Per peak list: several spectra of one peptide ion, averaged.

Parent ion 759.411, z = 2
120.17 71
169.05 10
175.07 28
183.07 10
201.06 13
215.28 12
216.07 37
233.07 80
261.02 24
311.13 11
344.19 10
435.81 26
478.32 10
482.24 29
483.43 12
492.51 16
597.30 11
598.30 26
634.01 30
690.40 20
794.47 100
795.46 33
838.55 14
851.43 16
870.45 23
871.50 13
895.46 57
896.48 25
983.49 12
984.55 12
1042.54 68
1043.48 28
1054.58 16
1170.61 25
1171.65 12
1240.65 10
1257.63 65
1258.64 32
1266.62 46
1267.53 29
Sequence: FLSQFTPVFYIR
Estimated confidence: secure
Modifications: none | Chemical formula: C76H108N16O17 | Intensity explained: 55% | Stretches of unproven order: F1-L2, P7-V8, F9-I11
Labelled peaks: 175.07 = y1; 233.07 = a2; 261.02 = b2; 598.30 = y4; 794.47 = y6; 795.46 = y6 M+1; 895.46 = y7; 896.48 = y7 M+1; 1042.54 = y8; 1043.48 = y8 M+1; 1170.61 = y9; 1171.65 = y9 M+1; 1240.65 = y10-NH3; 1257.63 = y10; 1258.64 = y10 M+1

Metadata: In terms of species, the sample is from Zea mays. Method used for fragmentation: HCD. Low-resolution MS/MS; allow 0.5 m/z on fragment masses.